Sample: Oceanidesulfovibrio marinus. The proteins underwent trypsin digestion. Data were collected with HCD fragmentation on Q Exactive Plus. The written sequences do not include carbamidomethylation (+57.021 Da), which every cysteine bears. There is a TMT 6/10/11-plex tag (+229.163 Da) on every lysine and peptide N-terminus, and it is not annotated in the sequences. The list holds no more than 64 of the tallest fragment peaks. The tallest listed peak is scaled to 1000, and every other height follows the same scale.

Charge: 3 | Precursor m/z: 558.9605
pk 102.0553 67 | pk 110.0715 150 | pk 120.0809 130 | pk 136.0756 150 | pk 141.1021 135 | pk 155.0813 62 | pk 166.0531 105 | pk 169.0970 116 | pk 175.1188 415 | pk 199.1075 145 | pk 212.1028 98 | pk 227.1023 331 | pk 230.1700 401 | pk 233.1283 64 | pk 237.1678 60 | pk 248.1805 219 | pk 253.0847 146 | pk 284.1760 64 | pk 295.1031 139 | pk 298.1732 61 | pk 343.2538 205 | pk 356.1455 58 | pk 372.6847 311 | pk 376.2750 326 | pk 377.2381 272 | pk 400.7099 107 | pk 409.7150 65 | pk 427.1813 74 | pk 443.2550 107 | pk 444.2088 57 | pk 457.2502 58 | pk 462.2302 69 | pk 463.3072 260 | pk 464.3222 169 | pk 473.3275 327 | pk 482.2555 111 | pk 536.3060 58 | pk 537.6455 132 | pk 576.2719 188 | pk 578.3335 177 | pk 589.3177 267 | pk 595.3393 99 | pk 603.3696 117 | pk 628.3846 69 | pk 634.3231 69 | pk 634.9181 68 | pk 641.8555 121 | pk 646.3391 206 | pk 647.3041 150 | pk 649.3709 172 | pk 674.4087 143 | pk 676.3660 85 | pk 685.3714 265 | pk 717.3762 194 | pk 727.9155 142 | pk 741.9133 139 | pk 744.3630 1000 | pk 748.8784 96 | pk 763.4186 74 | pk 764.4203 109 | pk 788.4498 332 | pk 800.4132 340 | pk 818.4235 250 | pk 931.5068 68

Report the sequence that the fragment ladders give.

Precursor m/z 558.9605 at 3+ works out to 1673.860 Da neutral mass.

y ions: C-terminus first, starting mass water plus a proton (19.018):
y1 175.1188: +156.1010 = R
y? 462.2302: +287.1114 = possibly T + W
y? 576.2719: +114.0417 = N
y? 647.3041: +71.0322 = A
y? 744.3630: +97.0589 = P
Remainder from the last y ion to MH+: 930.50 = a gap that this step does not resolve

b-ion ladder, read starting at the N-terminus, from a single proton (1.007):
b1 377.2381: +376.2308 = F with the terminal +229.16
b3 589.3177: +212.0796 = possibly D + P
b4 646.3391: +57.0214 = G
b5 717.3762: +71.0371 = A
b6 818.4235: +101.0473 = T
b7 931.5068: +113.0833 = L/I

These steps get as far as F[gap 212.0796]GATLPAN[gap 287.1114]R, leaving the gaps open. I and L are not distinguished.

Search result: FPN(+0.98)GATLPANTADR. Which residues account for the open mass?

212.0796 Da is PN(+0.98), whose residues add up to 212.080.
287.1114 Da is TAD, whose residues add up to 287.112.
The whole peptide comes to 1673.858 Da, against 1673.860 measured.

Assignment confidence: confident, 98%
Annotated peaks:
- imm F, 120.0809
- y1, 175.1188
- cleaved tag, 230.1700
- y7++, 372.6847
- b1, 377.2381
- y4, 462.2302
- y5, 576.2719
- b3, 589.3177
- b4, 646.3391
- y6, 647.3041
- b5, 717.3762
- y7, 744.3630
- b6-H2O, 800.4132
- b6, 818.4235
- b7, 931.5068